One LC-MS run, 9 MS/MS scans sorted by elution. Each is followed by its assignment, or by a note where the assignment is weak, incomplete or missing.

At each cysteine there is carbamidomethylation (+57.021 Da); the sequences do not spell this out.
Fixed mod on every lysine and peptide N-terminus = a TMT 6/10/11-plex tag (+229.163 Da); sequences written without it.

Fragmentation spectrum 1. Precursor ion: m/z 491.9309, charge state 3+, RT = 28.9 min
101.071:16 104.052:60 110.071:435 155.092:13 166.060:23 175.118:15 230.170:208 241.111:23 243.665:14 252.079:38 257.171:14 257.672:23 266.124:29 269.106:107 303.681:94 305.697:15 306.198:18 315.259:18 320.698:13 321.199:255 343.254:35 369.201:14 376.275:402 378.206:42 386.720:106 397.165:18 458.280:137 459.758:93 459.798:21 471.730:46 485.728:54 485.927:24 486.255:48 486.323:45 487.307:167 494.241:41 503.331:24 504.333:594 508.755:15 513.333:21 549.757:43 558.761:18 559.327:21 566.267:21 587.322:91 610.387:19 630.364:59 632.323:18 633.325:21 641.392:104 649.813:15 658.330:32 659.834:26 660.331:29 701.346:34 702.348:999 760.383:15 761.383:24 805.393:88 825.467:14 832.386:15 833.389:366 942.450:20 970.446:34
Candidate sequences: {"LDEDMHQK": "confident"}
Precursor mass error: +0.7 ppm
Backbone bonds with an ion: 7 of 7
Protein's organism: Felis catus
Order not shown by the fragments: none
Matched peaks:
101.071 16 Imm-Q
104.052 60 Imm-M
110.071 435 Imm-H
155.092 13 ?
166.060 23 ?
175.118 15 ?
230.170 208 tag ion
241.111 23 internal MH-CO
243.665 14 ?
252.079 38 ?
257.171 14 ?
257.672 23 ?
266.124 29 internal HQ
269.106 107 internal MH
303.681 94 ?
305.697 15 ?
306.198 18 ?
315.259 18 a_1
320.698 13 ?
321.199 255 y_3 2+
343.254 35 b_1
369.201 14 ?
376.275 402 y_1
378.206 42 y_4-NH3 2+
386.720 106 y_4 2+
397.165 18 internal MHQ
458.280 137 b_2
459.758 93 ?
459.798 21 ?
471.730 46 ?
485.728 54 b_6 2+
485.927 24 p-H2O 3+
486.255 48 p-NH3 3+
486.323 45 y_2-H2O
487.307 167 y_2-NH3
494.241 41 ?
503.331 24 ?
504.333 594 y_2
508.755 15 y_6 2+
513.333 21 ?
549.757 43 b_7 2+
558.761 18 ?
559.327 21 a_3
566.267 21 y_7 2+
587.322 91 b_3
610.387 19 ?
630.364 59 ?
632.323 18 ?
633.325 21 ?
641.392 104 y_3
649.813 15 ?
658.330 32 ?
659.834 26 ?
660.331 29 ?
701.346 34 ?
702.348 999 b_4
760.383 15 ?
761.383 24 ?
805.393 88 a_5
825.467 14 ?
832.386 15 ?
833.389 366 b_5
942.450 20 a_6
970.446 34 b_6

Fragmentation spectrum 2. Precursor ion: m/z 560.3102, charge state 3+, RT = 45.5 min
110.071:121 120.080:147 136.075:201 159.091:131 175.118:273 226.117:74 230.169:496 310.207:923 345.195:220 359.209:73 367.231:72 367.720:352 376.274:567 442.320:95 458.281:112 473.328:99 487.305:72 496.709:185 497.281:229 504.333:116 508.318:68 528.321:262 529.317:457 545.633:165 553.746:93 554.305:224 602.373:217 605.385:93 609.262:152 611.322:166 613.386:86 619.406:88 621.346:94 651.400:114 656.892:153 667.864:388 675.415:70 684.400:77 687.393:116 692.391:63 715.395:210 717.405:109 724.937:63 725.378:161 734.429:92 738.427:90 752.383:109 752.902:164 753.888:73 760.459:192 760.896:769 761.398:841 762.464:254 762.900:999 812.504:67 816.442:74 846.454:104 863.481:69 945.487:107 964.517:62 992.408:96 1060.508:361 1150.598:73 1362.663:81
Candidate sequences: {"DIAWTEDSKR": "confident"}
Precursor mass error: -0.2 ppm
Backbone bonds with an ion: 8 of 9
Protein's organism: Felis catus
Order not shown by the fragments: S8-K9
Matched peaks:
110.071 121 ?
120.080 147 ?
136.075 201 ?
159.091 131 Imm-W
175.118 273 y_1
226.117 74 ?
230.169 496 tag ion
310.207 923 y_3 2+
345.195 220 b_1
359.209 73 y_4-NH3 2+
367.231 72 ?
367.720 352 y_4 2+
376.274 567 ?
442.320 95 ?
458.281 112 b_2
473.328 99 ?
487.305 72 ?
496.709 185 ?
497.281 229 ?
504.333 116 ?
508.318 68 ?
528.321 262 ?
529.317 457 b_3
545.633 165 ?
553.746 93 ?
554.305 224 p-H2O 3+
602.373 217 ?
605.385 93 ?
609.262 152 ?
611.322 166 y_8 2+
613.386 86 ?
619.406 88 y_3
621.346 94 ?
651.400 114 ?
656.892 153 ?
667.864 388 y_9 2+
675.415 70 ?
684.400 77 ?
687.393 116 ?
692.391 63 ?
715.395 210 b_4
717.405 109 y_4-NH3
724.937 63 ?
725.378 161 ?
734.429 92 y_4
738.427 90 ?
752.383 109 ?
752.902 164 b_9 2+
753.888 73 ?
760.459 192 ?
760.896 769 ?
761.398 841 ?
762.464 254 ?
762.900 999 ?
812.504 67 ?
816.442 74 b_5
846.454 104 y_5-NH3
863.481 69 y_5
945.487 107 b_6
964.517 62 y_6
992.408 96 ?
1060.508 361 b_7
1150.598 73 y_7
1362.663 81 ?

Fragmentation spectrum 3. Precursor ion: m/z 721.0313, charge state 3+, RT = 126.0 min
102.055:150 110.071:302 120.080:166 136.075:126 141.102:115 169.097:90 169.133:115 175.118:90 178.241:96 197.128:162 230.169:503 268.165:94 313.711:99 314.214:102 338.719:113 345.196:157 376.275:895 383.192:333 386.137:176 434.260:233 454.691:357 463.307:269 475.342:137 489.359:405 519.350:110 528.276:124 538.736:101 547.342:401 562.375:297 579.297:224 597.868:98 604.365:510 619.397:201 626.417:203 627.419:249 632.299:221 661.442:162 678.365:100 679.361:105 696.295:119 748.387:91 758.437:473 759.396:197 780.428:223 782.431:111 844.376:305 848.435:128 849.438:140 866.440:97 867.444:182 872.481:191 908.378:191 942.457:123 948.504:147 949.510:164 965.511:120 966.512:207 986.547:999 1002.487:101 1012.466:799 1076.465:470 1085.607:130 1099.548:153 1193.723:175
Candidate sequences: {"GFIGPGIDVPAPDM(+15.99)STGER": "confident"}
Precursor mass error: -0.2 ppm
Backbone bonds with an ion: 9 of 18
Protein's organism: Felis catus
Order not shown by the fragments: G1-F2, P5-G6, I7-D8, P10-A11, P12-D13, M14-E18
Matched peaks:
102.055 150 Imm-E
110.071 302 ?
120.080 166 Imm-F
136.075 126 ?
141.102 115 ?
169.097 90 ?
169.133 115 ?
175.118 90 y_1
178.241 96 ?
197.128 162 ?
230.169 503 tag ion
268.165 94 internal IGP
313.711 99 ?
314.214 102 ?
338.719 113 ?
345.196 157 ?
376.275 895 ?
383.192 333 internal PGID
386.137 176 ?
434.260 233 b_2
454.691 357 y_8 2+
463.307 269 ?
475.342 137 ?
489.359 405 ?
519.350 110 a_3
528.276 124 ?
538.736 101 y_10 2+
547.342 401 b_3
562.375 297 ?
579.297 224 ?
597.868 98 ?
604.365 510 b_4
619.397 201 ?
626.417 203 ?
627.419 249 ?
632.299 221 y_6-CH4SO
661.442 162 ?
678.365 100 ?
679.361 105 ?
696.295 119 y_6
748.387 91 ?
758.437 473 b_6
759.396 197 ?
780.428 223 ?
782.431 111 ?
844.376 305 y_8-CH4SO
848.435 128 ?
849.438 140 ?
866.440 97 ?
867.444 182 ?
872.481 191 ?
908.378 191 y_8
942.457 123 ?
948.504 147 ?
949.510 164 ?
965.511 120 ?
966.512 207 ?
986.547 999 b_8
1002.487 101 ?
1012.466 799 y_10-CH4SO
1076.465 470 y_10
1085.607 130 b_9
1099.548 153 ?
1193.723 175 ?
Looks chimeric with: DYAVSTVPVADALHLK (3+, m/z 719.75): y_1 376.275, y_2 489.359, b_3 579.297, y_3 626.417, b_4 678.365, b_6 866.440, b_7 965.511

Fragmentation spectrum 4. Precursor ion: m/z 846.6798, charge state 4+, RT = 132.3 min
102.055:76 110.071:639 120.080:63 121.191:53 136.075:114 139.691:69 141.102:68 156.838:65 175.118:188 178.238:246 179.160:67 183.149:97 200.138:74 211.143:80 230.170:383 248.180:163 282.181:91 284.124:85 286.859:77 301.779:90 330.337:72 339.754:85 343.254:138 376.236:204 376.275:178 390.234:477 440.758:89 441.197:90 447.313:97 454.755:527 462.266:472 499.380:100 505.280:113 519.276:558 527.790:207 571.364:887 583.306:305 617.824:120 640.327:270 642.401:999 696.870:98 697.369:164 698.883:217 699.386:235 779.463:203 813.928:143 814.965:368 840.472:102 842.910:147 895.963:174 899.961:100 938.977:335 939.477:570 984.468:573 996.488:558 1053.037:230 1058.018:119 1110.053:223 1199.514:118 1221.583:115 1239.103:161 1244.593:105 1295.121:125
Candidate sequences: {"LLDAHEEQNIDSYTEAVKEYDSISR": "confident"}
Precursor mass error: -1.0 ppm
Backbone bonds with an ion: 14 of 24
Protein's organism: Felis catus
Order not shown by the fragments: L2-D3, S12-Y13, T14-E15, A16-D21, S22-S24
Matched peaks:
102.055 76 Imm-E
110.071 639 Imm-H
120.080 63 ?
121.191 53 ?
136.075 114 Imm-Y
139.691 69 ?
141.102 68 ?
156.838 65 ?
175.118 188 y_1
178.238 246 ?
179.160 67 ?
183.149 97 ?
200.138 74 ?
211.143 80 ?
230.170 383 tag ion
248.180 163 ?
282.181 91 ?
284.124 85 ?
286.859 77 ?
301.779 90 ?
330.337 72 ?
339.754 85 ?
343.254 138 b_1
376.236 204 ?
376.275 178 ?
390.234 477 b_5 2+
440.758 89 ?
441.197 90 ?
447.313 97 ?
454.755 527 b_6 2+
462.266 472 y_4
499.380 100 ?
505.280 113 ?
519.276 558 b_7 2+
527.790 207 ?
571.364 887 b_3
583.306 305 b_8 2+
617.824 120 ?
640.327 270 b_9 2+
642.401 999 b_4
696.870 98 b_10 2+
697.369 164 b_10 2+ isotope
698.883 217 y_10 2+
699.386 235 y_10 2+ isotope
779.463 203 b_5
813.928 143 y_12 2+
814.965 368 ?
840.472 102 ?
842.910 147 ?
895.963 174 ?
899.961 100 ?
938.977 335 y_14 2+
939.477 570 y_14 2+ isotope
984.468 573 ?
996.488 558 y_15 2+
1053.037 230 y_16 2+
1058.018 119 ?
1110.053 223 y_17 2+
1199.514 118 ?
1221.583 115 ?
1239.103 161 ?
1244.593 105 ?
1295.121 125 ?

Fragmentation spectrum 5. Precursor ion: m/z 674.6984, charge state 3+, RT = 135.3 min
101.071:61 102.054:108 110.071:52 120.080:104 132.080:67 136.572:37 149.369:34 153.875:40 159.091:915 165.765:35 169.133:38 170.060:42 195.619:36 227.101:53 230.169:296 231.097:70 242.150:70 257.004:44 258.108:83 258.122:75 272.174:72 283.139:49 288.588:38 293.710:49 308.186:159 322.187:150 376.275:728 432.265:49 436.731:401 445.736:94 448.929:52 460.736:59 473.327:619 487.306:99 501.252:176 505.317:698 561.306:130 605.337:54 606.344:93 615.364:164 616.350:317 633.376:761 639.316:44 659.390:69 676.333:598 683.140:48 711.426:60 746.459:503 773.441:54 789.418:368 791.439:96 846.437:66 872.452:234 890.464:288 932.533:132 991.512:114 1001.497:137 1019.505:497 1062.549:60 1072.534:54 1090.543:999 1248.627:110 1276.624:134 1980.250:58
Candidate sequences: {"TTEDLTEAWLQEK": "confident"}
Precursor mass error: +0.5 ppm
Backbone bonds with an ion: 12 of 12
Protein's organism: Felis catus
Order not shown by the fragments: none
Matched peaks:
101.071 61 Imm-Q
102.054 108 Imm-E
110.071 52 ?
120.080 104 ?
132.080 67 ?
136.572 37 ?
149.369 34 ?
153.875 40 ?
159.091 915 Imm-W
165.765 35 ?
169.133 38 ?
170.060 42 ?
195.619 36 ?
227.101 53 ?
230.169 296 tag ion
231.097 70 internal TE
242.150 70 internal LQ
257.004 44 ?
258.108 83 internal QE
258.122 75 internal AW
272.174 72 ?
283.139 49 ?
288.588 38 ?
293.710 49 ?
308.186 159 y_3-H2O 2+
322.187 150 ?
376.275 728 y_1
432.265 49 b_2
436.731 401 ?
445.736 94 ?
448.929 52 ?
460.736 59 ?
473.327 619 ?
487.306 99 y_2-H2O
501.252 176 ?
505.317 698 y_2
561.306 130 b_3
605.337 54 ?
606.344 93 ?
615.364 164 y_3-H2O
616.350 317 y_3-NH3
633.376 761 y_3
639.316 44 ?
659.390 69 ?
676.333 598 b_4
683.140 48 ?
711.426 60 ?
746.459 503 y_4
773.441 54 ?
789.418 368 b_5
791.439 96 ?
846.437 66 y_12 2+
872.452 234 b_6-H2O
890.464 288 b_6
932.533 132 y_5
991.512 114 a_7
1001.497 137 b_7-H2O
1019.505 497 b_7
1062.549 60 a_8
1072.534 54 b_8-H2O
1090.543 999 b_8
1248.627 110 a_9
1276.624 134 b_9
1980.250 58 ?

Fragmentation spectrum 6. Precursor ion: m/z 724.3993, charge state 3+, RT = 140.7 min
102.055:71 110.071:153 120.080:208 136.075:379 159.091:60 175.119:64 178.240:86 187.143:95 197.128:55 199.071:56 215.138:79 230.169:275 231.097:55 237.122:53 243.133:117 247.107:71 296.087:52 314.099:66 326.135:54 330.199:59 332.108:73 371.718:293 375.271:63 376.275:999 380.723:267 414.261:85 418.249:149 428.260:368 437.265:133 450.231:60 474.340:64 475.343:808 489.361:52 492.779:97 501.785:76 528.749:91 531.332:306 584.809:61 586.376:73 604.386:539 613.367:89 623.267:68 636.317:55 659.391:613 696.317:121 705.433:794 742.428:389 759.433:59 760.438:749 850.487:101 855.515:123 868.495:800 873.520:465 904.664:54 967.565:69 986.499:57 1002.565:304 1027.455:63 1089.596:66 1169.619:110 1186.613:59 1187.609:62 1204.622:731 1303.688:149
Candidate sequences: {"STLQTLESDVYTEVK": "confident"}
Precursor mass error: -0.6 ppm
Backbone bonds with an ion: 13 of 14
Protein's organism: Felis catus
Order not shown by the fragments: S1-T2
Matched peaks:
102.055 71 Imm-E
110.071 153 ?
120.080 208 ?
136.075 379 Imm-Y
159.091 60 ?
175.119 64 ?
178.240 86 ?
187.143 95 internal TL-CO
197.128 55 internal TL-H2O
199.071 56 ?
215.138 79 internal TL
230.169 275 tag ion
231.097 55 internal TE
237.122 53 ?
243.133 117 internal LE
247.107 71 ?
296.087 52 ?
314.099 66 internal ESD-H2O
326.135 54 ?
330.199 59 ?
332.108 73 internal ESD
371.718 293 ?
375.271 63 ?
376.275 999 y_1
380.723 267 ?
414.261 85 ?
418.249 149 b_2
428.260 368 ?
437.265 133 ?
450.231 60 ?
474.340 64 ?
475.343 808 y_2
489.361 52 ?
492.779 97 ?
501.785 76 ?
528.749 91 ?
531.332 306 b_3
584.809 61 ?
586.376 73 y_3-H2O
604.386 539 y_3
613.367 89 ?
623.267 68 ?
636.317 55 ?
659.391 613 b_4
696.317 121 ?
705.433 794 y_4
742.428 389 b_5-H2O
759.433 59 ?
760.438 749 b_5
850.487 101 y_5-H2O
855.515 123 b_6-H2O
868.495 800 y_5
873.520 465 b_6
904.664 54 ?
967.565 69 y_6
986.499 57 ?
1002.565 304 b_7
1027.455 63 ?
1089.596 66 b_8
1169.619 110 y_8
1186.613 59 b_9-H2O
1187.609 62 b_9-H2O isotope
1204.622 731 b_9
1303.688 149 b_10

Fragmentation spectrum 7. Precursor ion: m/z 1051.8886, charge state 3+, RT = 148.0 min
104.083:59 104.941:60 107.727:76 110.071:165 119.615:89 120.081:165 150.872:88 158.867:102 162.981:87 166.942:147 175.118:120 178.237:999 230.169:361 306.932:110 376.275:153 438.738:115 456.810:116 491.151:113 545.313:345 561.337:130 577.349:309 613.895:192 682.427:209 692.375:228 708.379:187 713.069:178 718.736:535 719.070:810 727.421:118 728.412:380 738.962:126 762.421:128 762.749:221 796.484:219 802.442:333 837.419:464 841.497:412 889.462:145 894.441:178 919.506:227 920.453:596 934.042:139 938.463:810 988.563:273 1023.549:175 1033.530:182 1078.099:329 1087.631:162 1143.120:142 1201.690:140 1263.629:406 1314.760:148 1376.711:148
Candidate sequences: {"AAGGIELFVGGIGPDGHIAFNEPGSSLVSR": "probable"}
Precursor mass error: -0.6 ppm
Backbone bonds with an ion: 11 of 29
Protein's organism: Felis catus
Order not shown by the fragments: A1-E6, G13-H17, A19-E22, P23-S25, S26-S29
Matched peaks:
104.083 59 ?
104.941 60 ?
107.727 76 ?
110.071 165 Imm-H
119.615 89 ?
120.081 165 Imm-F
150.872 88 ?
158.867 102 ?
162.981 87 ?
166.942 147 ?
175.118 120 y_1
178.237 999 ?
230.169 361 tag ion
306.932 110 ?
376.275 153 ?
438.738 115 ?
456.810 116 ?
491.151 113 ?
545.313 345 ?
561.337 130 y_5
577.349 309 ?
613.895 192 ?
682.427 209 ?
692.375 228 ?
708.379 187 ?
713.069 178 ?
718.736 535 ?
719.070 810 ?
727.421 118 ?
728.412 380 b_6
738.962 126 ?
762.421 128 ?
762.749 221 ?
796.484 219 ?
802.442 333 y_8
837.419 464 ?
841.497 412 b_7
889.462 145 b_17 2+
894.441 178 ?
919.506 227 ?
920.453 596 y_18 2+
934.042 139 ?
938.463 810 ?
988.563 273 b_8
1023.549 175 ?
1033.530 182 ?
1078.099 329 ?
1087.631 162 b_9
1143.120 142 ?
1201.690 140 b_11
1263.629 406 y_12
1314.760 148 b_12
1376.711 148 y_13

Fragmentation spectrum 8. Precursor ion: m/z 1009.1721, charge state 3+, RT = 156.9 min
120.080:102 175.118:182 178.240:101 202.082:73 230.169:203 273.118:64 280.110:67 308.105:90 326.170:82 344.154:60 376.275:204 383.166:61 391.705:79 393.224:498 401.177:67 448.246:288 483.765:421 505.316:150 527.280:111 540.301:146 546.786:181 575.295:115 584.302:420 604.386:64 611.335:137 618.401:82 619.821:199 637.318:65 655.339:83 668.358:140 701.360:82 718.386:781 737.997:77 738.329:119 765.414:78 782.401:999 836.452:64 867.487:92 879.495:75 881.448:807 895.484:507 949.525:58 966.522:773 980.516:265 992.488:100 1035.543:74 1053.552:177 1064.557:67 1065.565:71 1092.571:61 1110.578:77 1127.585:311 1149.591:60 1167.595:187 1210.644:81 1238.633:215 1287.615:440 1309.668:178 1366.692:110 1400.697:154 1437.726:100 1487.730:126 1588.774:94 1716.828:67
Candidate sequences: {"YFAGNLASGGAAGATSLCFVYPLDFAR": "confident"}
Precursor mass error: -2.0 ppm
Backbone bonds with an ion: 22 of 26
Order not shown by the fragments: Y1-F2, P22-D24, F25-A26
Matched peaks:
120.080 102 Imm-F
175.118 182 y_1
178.240 101 ?
202.082 73 internal SGG
230.169 203 tag ion
273.118 64 internal ASGG
280.110 67 internal CF-CO
308.105 90 internal CF
326.170 82 internal PLD
344.154 60 ?
376.275 204 ?
383.166 61 ?
391.705 79 ?
393.224 498 y_3
401.177 67 ?
448.246 288 ?
483.765 421 ?
505.316 150 ?
527.280 111 ?
540.301 146 b_2
546.786 181 ?
575.295 115 ?
584.302 420 ?
604.386 64 ?
611.335 137 b_3
618.401 82 ?
619.821 199 ?
637.318 65 ?
655.339 83 ?
668.358 140 b_4
701.360 82 y_6-NH3
718.386 781 y_6
737.997 77 ?
738.329 119 ?
765.414 78 ?
782.401 999 b_5
836.452 64 ?
867.487 92 a_6
879.495 75 ?
881.448 807 y_7
895.484 507 b_6
949.525 58 ?
966.522 773 b_7
980.516 265 y_8
992.488 100 ?
1035.543 74 b_8-H2O
1053.552 177 b_8
1064.557 67 ?
1065.565 71 ?
1092.571 61 b_9-H2O
1110.578 77 b_9
1127.585 311 y_9
1149.591 60 b_10-H2O
1167.595 187 b_10
1210.644 81 a_11
1238.633 215 b_11
1287.615 440 y_10
1309.668 178 b_12
1366.692 110 b_13
1400.697 154 y_11
1437.726 100 b_14
1487.730 126 y_12
1588.774 94 y_13
1716.828 67 y_15

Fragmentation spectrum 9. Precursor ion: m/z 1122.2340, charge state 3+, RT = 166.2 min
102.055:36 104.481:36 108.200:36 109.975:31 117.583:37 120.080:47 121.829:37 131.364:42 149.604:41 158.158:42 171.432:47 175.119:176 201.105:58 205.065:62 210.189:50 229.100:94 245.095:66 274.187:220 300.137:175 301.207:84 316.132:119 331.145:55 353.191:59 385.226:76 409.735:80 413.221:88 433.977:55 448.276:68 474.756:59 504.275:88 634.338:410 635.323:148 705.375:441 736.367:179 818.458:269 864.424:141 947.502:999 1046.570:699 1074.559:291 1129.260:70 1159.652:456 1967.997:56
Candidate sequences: {"AFADALEVIPMALAENSGM(+15.99)NPIQTMTEVR": "possible", "AFADALEVIPM(+15.99)ALAENSGMNPIQTMTEVR": "possible"}
The fragments leave the site open.
Protein's organism: Felis catus
Matched peaks for the first candidate:
102.055 36 Imm-E
104.481 36 ?
108.200 36 ?
109.975 31 ?
117.583 37 ?
120.080 47 Imm-F
121.829 37 ?
131.364 42 ?
149.604 41 ?
158.158 42 ?
171.432 47 ?
175.119 176 y_1
201.105 58 internal PM-CO
205.065 62 internal GM(+15.99)
210.189 50 ?
229.100 94 internal PM
245.095 66 ?
274.187 220 y_2
300.137 175 internal PMA
301.207 84 b_1
316.132 119 ?
331.145 55 ?
353.191 59 ?
385.226 76 ?
409.735 80 ?
413.221 88 internal IPMA
433.977 55 ?
448.276 68 b_2
474.756 59 ?
504.275 88 y_4
634.338 410 b_4
635.323 148 y_5
705.375 441 b_5
736.367 179 y_6
818.458 269 b_6
864.424 141 y_7
947.502 999 b_7
1046.570 699 b_8
1074.559 291 y_9
1129.260 70 ?
1159.652 456 b_9
1967.997 56 ?

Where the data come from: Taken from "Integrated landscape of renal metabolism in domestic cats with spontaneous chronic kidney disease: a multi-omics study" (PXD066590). The sample was obtained from Felis catus. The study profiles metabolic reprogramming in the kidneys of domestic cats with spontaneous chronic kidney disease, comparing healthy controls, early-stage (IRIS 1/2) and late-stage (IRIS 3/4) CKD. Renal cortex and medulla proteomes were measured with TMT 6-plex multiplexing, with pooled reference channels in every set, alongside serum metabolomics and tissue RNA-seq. Sample conditions: material: kidney cortex. Protease: trypsin. Acquisition instrument: Orbitrap Fusion Lumos.